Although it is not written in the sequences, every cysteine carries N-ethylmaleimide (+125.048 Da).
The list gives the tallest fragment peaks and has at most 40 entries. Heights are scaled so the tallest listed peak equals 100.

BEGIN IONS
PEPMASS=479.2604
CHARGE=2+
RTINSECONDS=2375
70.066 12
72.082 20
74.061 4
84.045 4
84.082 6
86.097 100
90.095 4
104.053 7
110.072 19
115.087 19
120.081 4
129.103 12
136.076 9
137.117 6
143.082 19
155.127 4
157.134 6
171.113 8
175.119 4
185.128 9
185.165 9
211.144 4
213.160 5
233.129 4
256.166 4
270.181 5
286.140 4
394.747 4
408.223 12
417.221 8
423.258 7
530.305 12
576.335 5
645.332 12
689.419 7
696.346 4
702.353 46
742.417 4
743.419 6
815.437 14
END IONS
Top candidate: AALGDLQNR (99%)
Modified residues: none; Chemical formula: C39H68N14O14; Mass error: +2.4 ppm; Share of listed intensity explained: 63%; Bond coverage: 6 of 8; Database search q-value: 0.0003; Order not fixed by the main ion series: Q7-N8
Assignments: {"immonium Q-NH3": 84.045, "immonium L/I": 86.097, "a2": 115.087, "b2": 143.082, "internal-AL-CO": 157.134, "internal-LG": 171.113, "y1": 175.119, "internal-AL": 185.128, "b3": 256.166, "internal-LGD": 286.140, "y7(2+)": 408.223, "y3": 417.221, "y4": 530.305, "y5": 645.332, "y6": 702.353, "y7": 815.437}

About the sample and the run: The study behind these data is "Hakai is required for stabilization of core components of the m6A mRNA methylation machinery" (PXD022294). Taxonomy: Drosophila melanogaster. Recorded for this sample: strain: S2R+; material: cells; silac mix: Hakai knockdown (heavy) vs lacZ control knockdown (light), forward. Digested with trypsin. Precursors were fragmented using HCD; instrument: Q Exactive Plus.